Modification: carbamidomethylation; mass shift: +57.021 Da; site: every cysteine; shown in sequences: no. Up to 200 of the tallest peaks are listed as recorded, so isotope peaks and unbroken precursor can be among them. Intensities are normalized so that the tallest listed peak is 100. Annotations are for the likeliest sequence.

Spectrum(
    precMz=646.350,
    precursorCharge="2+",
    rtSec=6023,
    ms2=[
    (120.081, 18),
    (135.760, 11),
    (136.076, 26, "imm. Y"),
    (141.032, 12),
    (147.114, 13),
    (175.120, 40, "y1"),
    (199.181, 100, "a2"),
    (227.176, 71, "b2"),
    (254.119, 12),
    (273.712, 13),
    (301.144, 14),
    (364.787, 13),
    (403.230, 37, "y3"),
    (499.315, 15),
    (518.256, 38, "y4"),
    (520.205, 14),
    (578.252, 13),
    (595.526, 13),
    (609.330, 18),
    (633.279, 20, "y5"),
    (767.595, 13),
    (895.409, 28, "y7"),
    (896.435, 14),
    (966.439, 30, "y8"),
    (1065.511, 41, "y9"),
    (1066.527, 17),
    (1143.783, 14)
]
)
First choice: LIVAYVDDLDR (0.99)
Molecular formula: C58H94N14O19 | Intensity explained: 65% | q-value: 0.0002 | Protein match: Transcription elongation regulator 1 (TCERG1, O14776) | Location: 1070-1080 | Protein's organism: Homo sapiens | Stretches of unproven order: Y5-V6, L9-D10

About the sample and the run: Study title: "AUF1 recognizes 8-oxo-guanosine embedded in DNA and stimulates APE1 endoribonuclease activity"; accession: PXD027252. The sample comes from Homo sapiens. The proteins underwent trypsin digestion. The peptide ions were fragmented by HCD; the mass spectrometer was Q Exactive.